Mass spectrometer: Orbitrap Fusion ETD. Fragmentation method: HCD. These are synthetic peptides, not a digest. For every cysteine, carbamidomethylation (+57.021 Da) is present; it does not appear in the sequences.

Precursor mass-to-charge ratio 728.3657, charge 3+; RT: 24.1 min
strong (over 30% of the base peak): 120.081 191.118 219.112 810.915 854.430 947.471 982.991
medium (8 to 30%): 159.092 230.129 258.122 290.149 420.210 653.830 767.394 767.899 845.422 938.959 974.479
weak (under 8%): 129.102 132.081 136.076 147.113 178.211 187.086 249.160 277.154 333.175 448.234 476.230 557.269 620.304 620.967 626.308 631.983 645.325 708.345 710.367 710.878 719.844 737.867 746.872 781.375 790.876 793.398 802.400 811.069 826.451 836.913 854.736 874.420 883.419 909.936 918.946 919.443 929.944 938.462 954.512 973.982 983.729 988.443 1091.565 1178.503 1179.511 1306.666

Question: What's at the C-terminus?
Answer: It is lysine (K).

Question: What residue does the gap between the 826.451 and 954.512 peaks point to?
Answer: Observed 128.061, residue mass 128.059, matched to glutamine (Q).

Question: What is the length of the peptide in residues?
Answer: The peptide is 19 residues long.

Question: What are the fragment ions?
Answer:
* 147.113 = y1
* 333.175 = y3
* 420.210 = y4
* 557.269 = y5
* 826.451 = y7
* 954.512 = y8
* 1091.565 = y9
* 1306.666 = y11
* 653.830 = y11^2
* 710.367 = y12^2
* 767.394 = y13^2
* 810.915 = y14^2
* 854.430 = y15^2
* 947.471 = y16^2
* 631.983 = y16^3
* 982.991 = y17^2
* 219.112 = b2
* 290.149 = b3
* 476.230 = b4
* 129.102 = y1-H2O
* 645.325 = y11-NH3^2
* 802.400 = y14-NH3^2
* 845.422 = y15-H2O^2
* 938.462 = y16-H2O^2
* 938.959 = y16-NH3^2
* 973.982 = y17-H2O^2
* 974.479 = y17-NH3^2
* 191.118 = a2
* 448.234 = a4
* 230.129 = internal AW-CO
* 258.122 = internal AW
* 120.081 = immonium F
* 159.092 = immonium W
* 710.878 = y12^2 13C
* 767.899 = y13^2 13C

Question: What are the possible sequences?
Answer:
1. AFAWSSNLSQHQRIHSGEK: very high